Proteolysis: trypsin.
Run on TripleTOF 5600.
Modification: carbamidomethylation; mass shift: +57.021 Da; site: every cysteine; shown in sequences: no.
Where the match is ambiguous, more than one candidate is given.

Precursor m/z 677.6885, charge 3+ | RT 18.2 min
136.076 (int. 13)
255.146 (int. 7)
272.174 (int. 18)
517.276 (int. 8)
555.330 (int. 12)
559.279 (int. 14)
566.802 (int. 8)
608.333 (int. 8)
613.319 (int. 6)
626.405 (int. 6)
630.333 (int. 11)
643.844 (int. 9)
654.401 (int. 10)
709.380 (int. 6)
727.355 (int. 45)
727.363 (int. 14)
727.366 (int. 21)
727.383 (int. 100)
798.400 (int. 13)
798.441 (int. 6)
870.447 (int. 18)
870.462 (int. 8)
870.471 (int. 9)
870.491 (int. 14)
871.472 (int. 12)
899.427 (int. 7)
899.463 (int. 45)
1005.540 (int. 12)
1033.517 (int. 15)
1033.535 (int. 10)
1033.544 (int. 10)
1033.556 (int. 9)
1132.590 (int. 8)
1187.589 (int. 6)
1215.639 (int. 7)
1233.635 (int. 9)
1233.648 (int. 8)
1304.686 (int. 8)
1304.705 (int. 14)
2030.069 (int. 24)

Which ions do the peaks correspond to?
y2 +PR = 272.17 | y5 +GTE = 559.28 | y6 +A = 630.33 | y7 +P = 727.37 | y8 +A = 798.40 | y9 +T = 899.46 | b5 = 555.33 | b6 +V = 654.40 | b8 +TD = 870.47 | b9 +Y = 1033.54 | b9++ = 517.28 | b10 +V = 1132.59 | b10++ = 566.80 | b11 +T = 1233.65 | b12 +A = 1304.69 | y2-NH3 = 255.15 | b11-H2O = 1215.64 | b11-H2O++ = 608.33 | b12-H2O++ = 643.84 | a6 = 626.41 | a9 = 1005.54 | imm. Y = 136.08

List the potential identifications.
VRDIAVTDYVTAPAGTEPR (almost certain)

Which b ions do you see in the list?
b5, b6, b8, b9, b10, b11 and b12.

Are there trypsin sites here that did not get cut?
Total missed: 1 (after R2).

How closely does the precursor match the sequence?
Calculation gives m/z 677.6884, hence an error of +0.2 ppm.

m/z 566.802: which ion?
At m/z 566.802 the ion is b10++, which denotes the first 10 residues (VRDIAVTDYV), charge 2+.